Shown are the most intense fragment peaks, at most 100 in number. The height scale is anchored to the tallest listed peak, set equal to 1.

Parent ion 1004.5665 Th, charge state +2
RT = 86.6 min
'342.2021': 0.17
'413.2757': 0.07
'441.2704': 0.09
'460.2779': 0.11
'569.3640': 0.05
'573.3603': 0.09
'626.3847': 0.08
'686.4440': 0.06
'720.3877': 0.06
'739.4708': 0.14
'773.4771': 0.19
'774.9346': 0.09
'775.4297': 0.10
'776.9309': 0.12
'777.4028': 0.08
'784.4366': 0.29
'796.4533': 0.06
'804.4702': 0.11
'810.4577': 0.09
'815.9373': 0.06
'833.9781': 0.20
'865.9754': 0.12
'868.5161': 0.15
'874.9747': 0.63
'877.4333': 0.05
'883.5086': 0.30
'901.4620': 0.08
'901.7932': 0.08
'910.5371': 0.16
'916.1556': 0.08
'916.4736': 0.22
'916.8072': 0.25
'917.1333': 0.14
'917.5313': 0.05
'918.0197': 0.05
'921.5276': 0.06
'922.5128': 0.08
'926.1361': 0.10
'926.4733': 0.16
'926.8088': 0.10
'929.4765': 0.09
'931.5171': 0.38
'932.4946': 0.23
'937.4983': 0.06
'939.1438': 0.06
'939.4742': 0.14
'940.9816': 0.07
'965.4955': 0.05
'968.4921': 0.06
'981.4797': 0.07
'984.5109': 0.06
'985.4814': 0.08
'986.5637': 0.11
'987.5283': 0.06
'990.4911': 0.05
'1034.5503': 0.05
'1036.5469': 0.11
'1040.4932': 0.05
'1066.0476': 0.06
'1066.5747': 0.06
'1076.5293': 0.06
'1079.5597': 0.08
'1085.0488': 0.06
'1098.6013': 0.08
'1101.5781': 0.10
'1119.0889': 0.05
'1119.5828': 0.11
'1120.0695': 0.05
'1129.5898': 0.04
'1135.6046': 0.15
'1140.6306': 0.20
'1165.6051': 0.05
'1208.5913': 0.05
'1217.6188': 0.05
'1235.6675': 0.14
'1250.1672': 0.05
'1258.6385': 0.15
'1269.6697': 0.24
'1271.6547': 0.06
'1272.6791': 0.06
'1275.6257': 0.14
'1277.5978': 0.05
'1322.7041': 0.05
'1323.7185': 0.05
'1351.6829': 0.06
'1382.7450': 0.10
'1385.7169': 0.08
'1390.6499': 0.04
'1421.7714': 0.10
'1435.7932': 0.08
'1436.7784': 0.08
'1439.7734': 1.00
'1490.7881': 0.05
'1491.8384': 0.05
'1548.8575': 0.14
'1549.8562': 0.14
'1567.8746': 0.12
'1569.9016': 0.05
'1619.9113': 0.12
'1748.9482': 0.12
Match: LEVVKGLEETHSLLAEIK (confidence 0.99)
Elemental formula: C90H154N22O29; Monoisotopic mass: 2007.1252 Da; Error: -3.4 ppm; Matched intensity: 56%; Bonds covered: 15 of 17; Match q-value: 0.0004
Assigned peaks: 342.2021 is b3; 413.2757 is a4; 441.2704 is b4; 460.2779 is y4; 569.3640 is b5; 573.3603 is y5; 626.3847 is b6; 686.4440 is y6; 720.3877 is y13^2+; 739.4708 is b7; 773.4771 is y7; 774.9346 is b14^2+; 775.4297 is y14-18^2+; 784.4366 is y14^2+; 810.4577 is b15^2+; 833.9781 is y15^2+; 865.9754 is b16-18^2+; 868.5161 is b8; 874.9747 is b16^2+; 883.5086 is y16^2+; 910.5371 is y8; 922.5128 is b17-18^2+; 931.5171 is b17^2+; 1098.6013 is b10; 1140.6306 is y10; 1235.6675 is b11; 1269.6697 is y11; 1322.7041 is b12; 1323.7185 is b12 M+1; 1382.7450 is y12; 1421.7714 is y13-18; 1435.7932 is b13; 1439.7734 is y13; 1548.8575 is b14; 1549.8562 is y14-18; 1567.8746 is y14; 1619.9113 is b15; 1748.9482 is b16

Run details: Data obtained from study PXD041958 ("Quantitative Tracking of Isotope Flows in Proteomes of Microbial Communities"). The sample: organism: acid mine drainage microbial community; material: biofilm; time: time point 0; setting: laboratory bioreactor, 40 °C, aerobic. Protease used: trypsin. Instrument: LTQ Orbitrap Velos (fragmentation by CID).